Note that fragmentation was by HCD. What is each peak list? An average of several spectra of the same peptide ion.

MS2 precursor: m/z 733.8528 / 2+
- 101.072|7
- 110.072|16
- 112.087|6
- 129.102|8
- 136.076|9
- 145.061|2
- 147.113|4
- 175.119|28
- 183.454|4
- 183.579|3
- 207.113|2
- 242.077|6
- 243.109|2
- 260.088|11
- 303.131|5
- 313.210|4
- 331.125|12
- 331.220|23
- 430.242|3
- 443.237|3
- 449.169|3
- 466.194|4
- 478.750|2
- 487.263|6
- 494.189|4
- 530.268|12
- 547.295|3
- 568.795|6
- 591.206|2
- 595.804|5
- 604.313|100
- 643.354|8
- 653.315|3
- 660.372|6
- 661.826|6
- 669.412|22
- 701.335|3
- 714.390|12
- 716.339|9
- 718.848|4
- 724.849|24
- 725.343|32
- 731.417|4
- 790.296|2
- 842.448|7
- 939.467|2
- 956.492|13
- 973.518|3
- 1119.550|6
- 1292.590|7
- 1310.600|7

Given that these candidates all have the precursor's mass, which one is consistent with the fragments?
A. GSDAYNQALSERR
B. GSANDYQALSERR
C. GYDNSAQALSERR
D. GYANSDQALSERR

A.

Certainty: 0.99
Fragment annotation: 175.119 = y_1 | 331.220 = y_2 | 547.295 = y_4 | 731.417 = y_6 | 430.242 = y_7++ | 973.518 = y_8 | 487.263 = y_8++ | 568.795 = y_9++ | 604.313 = y_10++ | 661.826 = y_11++ | 145.061 = b_2 | 260.088 = b_3 | 331.125 = b_4 | 494.189 = b_5 | 1292.590 = b_12 | 313.210 = y_2-H2O | 443.237 = y_3-NH3 | 530.268 = y_4-NH3 | 643.354 = y_5-NH3 | 714.390 = y_6-NH3 | 842.448 = y_7-NH3 | 956.492 = y_8-NH3 | 478.750 = y_8-NH3++ | 1119.550 = y_9-NH3 | 595.804 = y_10-NH3++ | 653.315 = y_11-NH3++ | 242.077 = b_3-H2O | 591.206 = b_6-NH3 | 790.296 = b_8-NH3 | 303.131 = a_4 | 466.194 = a_5 | 724.849 = precursor-H2O++ | 725.343 = precursor-NH3++ | 243.109 = int NQ | 101.072 = immonium Q | 112.087 = immonium R-NH3 | 136.076 = immonium Y